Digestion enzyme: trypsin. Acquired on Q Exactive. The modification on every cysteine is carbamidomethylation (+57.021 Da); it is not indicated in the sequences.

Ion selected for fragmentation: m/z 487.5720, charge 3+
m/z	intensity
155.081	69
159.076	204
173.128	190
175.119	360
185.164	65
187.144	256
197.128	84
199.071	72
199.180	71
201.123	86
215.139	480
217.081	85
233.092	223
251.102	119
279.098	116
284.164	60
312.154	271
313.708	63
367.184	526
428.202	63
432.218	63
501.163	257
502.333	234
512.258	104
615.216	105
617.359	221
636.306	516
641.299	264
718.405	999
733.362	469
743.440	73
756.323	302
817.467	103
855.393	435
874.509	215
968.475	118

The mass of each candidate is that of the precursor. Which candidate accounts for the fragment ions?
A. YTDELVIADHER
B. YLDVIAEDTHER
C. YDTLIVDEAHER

Candidate C: YDTLIVDEAHER. Match counts for b and y ions: 1 for A, 1 for B and 8 for C.

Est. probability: 99%
Peak identities: y1 = 175.119 | y4 = 512.258 | y5 = 641.299 | y6 = 756.323 | y7 = 855.393 | y7^2 = 428.202 | y8 = 968.475 | b2 = 279.098 | a2 = 251.102